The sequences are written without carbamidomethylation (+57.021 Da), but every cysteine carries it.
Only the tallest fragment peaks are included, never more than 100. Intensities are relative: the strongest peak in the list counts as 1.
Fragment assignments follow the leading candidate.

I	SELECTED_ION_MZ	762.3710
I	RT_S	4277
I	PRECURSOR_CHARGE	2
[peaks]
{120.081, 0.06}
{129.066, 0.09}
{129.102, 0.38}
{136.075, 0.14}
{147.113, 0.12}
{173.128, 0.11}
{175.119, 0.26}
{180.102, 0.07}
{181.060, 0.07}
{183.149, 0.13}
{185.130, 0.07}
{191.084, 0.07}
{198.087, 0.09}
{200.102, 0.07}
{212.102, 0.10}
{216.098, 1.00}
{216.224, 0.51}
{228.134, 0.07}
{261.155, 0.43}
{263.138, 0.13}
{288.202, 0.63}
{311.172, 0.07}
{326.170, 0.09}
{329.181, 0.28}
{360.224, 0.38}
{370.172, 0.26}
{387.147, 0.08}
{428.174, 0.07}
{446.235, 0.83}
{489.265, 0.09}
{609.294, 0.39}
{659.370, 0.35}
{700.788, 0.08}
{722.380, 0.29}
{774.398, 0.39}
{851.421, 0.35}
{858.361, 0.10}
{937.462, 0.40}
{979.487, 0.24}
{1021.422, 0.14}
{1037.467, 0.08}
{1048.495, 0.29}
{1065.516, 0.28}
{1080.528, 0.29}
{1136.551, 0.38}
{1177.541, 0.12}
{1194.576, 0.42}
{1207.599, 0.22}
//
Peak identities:
y1 +K 147.11
y3 +GG 261.16
y4 +V 360.22
y5 +E 489.27
y7 +GL 659.37
y8 +D 774.40
y9 +Y 937.46
y10 +Q 1065.52
y11 +A 1136.55
y12 +A 1207.60
b3 +GTG 216.10
y1-H2O 129.10
y10-NH3 1048.50
b3-H2O 198.09
b5-H2O 370.17
AQ internal 200.10
imm Y 136.08
Putative IDs:
- GTGTAAQYDGLEVGGK	almost certain, 99%
Modifications: none; Formula: C64H102N18O25; Monoisotopic mass: 1522.7264 Da; Precursor mass error: +0.7 ppm; Explained intensity: 46%; Precursor neutral mass: 1522.727 Da; Residues whose order the peaks leave open: G1-G3, G10-L11

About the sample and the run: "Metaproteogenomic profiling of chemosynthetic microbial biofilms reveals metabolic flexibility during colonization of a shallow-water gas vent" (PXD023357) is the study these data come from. The sample: organism: microbial mat metagenome (Epsilon- and Gammaproteobacteria); material: filamentous microbial biofilm; setting: shallow-water marine gas vent, about 3 m depth; extract: total protein, Laemmli buffer and urea, in-gel trypsin digest; method: label-free nanoLC-MS/MS, C18, Q Exactive HF, data-dependent acquisition. Protein digestion was performed with trypsin.